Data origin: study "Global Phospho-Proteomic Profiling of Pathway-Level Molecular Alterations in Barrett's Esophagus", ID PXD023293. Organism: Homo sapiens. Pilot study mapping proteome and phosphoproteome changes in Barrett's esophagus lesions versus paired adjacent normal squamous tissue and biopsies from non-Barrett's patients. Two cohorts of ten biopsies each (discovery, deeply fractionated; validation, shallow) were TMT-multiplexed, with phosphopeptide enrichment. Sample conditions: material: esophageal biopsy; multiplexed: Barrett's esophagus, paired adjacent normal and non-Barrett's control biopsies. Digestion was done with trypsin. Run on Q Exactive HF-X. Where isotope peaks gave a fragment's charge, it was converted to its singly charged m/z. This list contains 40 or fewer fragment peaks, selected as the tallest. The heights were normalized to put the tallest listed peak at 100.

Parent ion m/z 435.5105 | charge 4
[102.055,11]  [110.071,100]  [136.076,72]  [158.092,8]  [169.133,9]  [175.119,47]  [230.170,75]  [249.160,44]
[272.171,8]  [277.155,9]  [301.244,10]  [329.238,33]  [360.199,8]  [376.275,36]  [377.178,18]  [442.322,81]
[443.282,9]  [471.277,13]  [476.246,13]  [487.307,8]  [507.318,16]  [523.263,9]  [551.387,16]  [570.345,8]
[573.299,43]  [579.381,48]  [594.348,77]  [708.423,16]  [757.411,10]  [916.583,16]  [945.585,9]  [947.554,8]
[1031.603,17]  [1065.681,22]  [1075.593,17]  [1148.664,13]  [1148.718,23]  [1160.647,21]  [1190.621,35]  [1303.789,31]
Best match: (tmt)-VLHEK(tmt)TPVSDR - secure, 99%
PTMs: a TMT 6/10/11-plex tag on the N-terminus and a TMT 6/10/11-plex tag on K5
Molecular formula: C71[13C]8H133N19[15N]2O22
Theoretical neutral mass: 1738.0143 Da
Cleavages seen: 9 of 10
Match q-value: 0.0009
What each peak is:
mz,ion
110.071,imm. H
442.322,b2
230.170,tag ion
579.381,b3
175.119,y1
573.299,y5
329.238,b1
1148.718,b6-H2O
1065.681,b5
1160.647,y8
377.178,y3
1031.603,y7
551.387,a3
708.423,b4
476.246,y4
102.055,imm. E
301.244,a1
158.092,y1-NH3
487.307,int(EK(tmt))